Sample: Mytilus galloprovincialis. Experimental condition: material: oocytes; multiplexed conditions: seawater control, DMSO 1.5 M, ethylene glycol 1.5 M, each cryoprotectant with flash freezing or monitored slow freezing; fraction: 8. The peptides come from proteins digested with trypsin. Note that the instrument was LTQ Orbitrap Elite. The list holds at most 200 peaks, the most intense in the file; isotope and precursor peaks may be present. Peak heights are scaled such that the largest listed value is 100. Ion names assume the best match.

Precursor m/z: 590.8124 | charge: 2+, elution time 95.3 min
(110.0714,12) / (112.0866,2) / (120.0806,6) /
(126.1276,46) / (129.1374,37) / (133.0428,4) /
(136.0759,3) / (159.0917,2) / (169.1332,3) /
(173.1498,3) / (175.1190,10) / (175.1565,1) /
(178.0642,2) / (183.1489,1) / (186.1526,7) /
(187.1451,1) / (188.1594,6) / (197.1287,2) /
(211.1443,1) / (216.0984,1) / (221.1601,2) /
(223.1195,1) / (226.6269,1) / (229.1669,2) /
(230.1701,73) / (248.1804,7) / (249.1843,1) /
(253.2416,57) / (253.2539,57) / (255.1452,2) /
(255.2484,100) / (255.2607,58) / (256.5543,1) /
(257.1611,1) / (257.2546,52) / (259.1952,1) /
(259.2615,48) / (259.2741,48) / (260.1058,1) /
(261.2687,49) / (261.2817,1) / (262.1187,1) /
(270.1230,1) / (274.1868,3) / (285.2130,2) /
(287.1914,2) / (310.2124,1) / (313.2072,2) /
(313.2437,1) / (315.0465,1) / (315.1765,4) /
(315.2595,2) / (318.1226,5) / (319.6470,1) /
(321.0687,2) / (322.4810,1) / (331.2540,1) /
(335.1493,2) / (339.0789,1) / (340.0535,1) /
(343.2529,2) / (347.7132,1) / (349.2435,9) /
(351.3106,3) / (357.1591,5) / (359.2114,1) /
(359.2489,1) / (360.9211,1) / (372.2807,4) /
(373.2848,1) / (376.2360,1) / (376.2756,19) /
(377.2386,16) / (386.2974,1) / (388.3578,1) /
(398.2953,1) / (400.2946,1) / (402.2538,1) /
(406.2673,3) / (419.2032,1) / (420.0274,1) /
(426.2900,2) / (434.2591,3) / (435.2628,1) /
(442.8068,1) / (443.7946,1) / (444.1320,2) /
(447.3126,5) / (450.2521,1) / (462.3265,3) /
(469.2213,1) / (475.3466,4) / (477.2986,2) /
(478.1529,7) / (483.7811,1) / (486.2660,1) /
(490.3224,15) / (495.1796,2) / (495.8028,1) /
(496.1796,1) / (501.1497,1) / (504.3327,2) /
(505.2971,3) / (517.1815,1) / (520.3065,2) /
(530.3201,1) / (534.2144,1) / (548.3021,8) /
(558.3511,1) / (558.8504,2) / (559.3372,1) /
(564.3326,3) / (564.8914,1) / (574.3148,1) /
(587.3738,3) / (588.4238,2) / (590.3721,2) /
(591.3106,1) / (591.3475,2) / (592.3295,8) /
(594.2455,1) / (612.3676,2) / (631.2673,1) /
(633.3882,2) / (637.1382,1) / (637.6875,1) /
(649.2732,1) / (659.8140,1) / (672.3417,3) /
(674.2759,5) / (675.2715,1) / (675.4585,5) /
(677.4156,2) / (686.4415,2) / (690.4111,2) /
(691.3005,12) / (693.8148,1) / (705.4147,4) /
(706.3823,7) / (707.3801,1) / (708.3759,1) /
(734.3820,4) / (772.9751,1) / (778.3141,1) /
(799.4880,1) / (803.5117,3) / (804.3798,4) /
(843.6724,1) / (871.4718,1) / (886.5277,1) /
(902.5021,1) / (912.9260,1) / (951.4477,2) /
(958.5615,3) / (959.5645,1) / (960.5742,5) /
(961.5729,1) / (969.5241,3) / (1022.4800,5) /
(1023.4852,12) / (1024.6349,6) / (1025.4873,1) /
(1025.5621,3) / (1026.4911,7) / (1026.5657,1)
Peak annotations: 175.1190 -> y1, 335.1493 -> y2, 495.1796 -> y3, 594.2455 -> y4, 691.3005 -> y5, 804.3798 -> y6, 377.2386 -> b1, 490.3224 -> b2, 587.3738 -> b3, 686.4415 -> b4, 318.1226 -> y2-NH3, 478.1529 -> y3-NH3, 674.2759 -> y5-NH3, 349.2435 -> a1, 462.3265 -> a2, 112.0866 -> R-NH3 immonium, 120.0806 -> F immonium, 133.0428 -> C(cam) immonium, 230.1701 -> whole tag, 126.1276 -> reporter, 129.1374 -> reporter, 496.1796 -> y3 isotope
Proposed peptides: {"(tmt)-FLPVC(cam)C(cam)R": 0.90}
Chemical formula: C49[13C]4H86N13[15N]O12S2 | Error: +0.6 ppm | Bonds covered: 6 of 6 | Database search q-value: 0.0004 | Order not shown by the fragments: none